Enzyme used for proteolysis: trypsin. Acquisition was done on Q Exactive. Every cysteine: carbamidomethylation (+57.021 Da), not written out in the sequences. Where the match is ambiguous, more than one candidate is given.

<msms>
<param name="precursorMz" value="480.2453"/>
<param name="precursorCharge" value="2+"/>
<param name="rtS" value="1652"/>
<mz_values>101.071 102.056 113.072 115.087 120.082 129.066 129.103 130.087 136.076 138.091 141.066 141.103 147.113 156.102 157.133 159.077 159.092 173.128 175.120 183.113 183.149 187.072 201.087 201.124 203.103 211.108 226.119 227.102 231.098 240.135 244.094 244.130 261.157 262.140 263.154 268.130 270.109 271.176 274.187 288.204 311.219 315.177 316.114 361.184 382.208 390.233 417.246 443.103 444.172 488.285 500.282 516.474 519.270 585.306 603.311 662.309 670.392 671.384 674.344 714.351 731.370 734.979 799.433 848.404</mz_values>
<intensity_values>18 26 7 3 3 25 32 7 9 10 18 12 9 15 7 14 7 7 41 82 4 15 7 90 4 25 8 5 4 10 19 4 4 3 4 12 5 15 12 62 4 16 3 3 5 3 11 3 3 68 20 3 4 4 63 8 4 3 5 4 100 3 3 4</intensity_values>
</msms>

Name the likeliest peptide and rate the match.
EVGADAELR - firm, 99%

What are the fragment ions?
- y1, 175.120
- y2, 288.204
- y3, 417.246
- y4, 488.285
- y5, 603.311
- y6, 674.344
- y7, 731.370
- y2-17, 271.176
- y5-18, 585.306
- b2-18, 211.108
- b3-18, 268.130
- a1, 102.056
- a2, 201.124
- int GA-28, 101.071
- int GA, 129.066
- int AD-28, 159.077
- int AD, 187.072
- int AE, 201.087
- int GAD, 244.094
- int DAE, 316.114

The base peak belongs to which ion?
You are looking at y7 at m/z 731.370, which corresponds to the last 7 residues (GADAELR), charge 1+.

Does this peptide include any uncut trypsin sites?
Zero.

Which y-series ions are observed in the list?
y1, y2, y3, y4, y5, y6 and y7.

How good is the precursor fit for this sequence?
Against the calculated m/z of 480.2433, the error is +4.2 ppm.